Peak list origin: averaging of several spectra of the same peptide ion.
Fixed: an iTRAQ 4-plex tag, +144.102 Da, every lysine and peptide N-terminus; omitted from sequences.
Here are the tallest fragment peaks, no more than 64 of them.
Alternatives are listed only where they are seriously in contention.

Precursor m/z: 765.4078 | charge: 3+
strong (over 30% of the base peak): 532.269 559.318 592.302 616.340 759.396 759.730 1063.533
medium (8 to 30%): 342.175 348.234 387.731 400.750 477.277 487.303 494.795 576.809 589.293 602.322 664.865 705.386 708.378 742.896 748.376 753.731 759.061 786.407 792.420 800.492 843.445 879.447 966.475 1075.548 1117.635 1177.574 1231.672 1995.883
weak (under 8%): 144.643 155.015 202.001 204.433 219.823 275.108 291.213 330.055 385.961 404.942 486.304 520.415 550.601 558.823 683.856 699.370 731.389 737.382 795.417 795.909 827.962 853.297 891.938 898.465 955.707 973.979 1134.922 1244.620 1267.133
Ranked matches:
#1 ELKDTLENPSSSLDEGK (prob. 99%)
Modified residues: only the fixed ones
Calculated monoisotopic mass: 2293.2015 Da
Explained intensity: 71%
Labelled peaks: y1 (291.21); y2 (348.23); b4^2+ (387.73); y3 (477.28); b6^2+ (494.80); y9^2+ (532.27); b7^2+ (559.32); y10^2+ (589.29); y4 (592.30); b8^2+ (616.34); b9^2+ (664.87); b10-18^2+ (699.37); y5 (705.39); b10^2+ (708.38); b11-18^2+ (742.90); parent-18^3+ (759.40); parent-17^3+ (759.73); b12-18^2+ (786.41); y6 (792.42); b12^2+ (795.42); b12^2+ M+1 (795.91); b13-17^2+ (843.45); y7 (879.45); y8 (966.48); b15^2+ (973.98); y9 (1063.53); b7 (1117.64); y10 (1177.57); b8 (1231.67)

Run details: Sampled organism(s): Plasmodium falciparum. Which fragmentation method? HCD.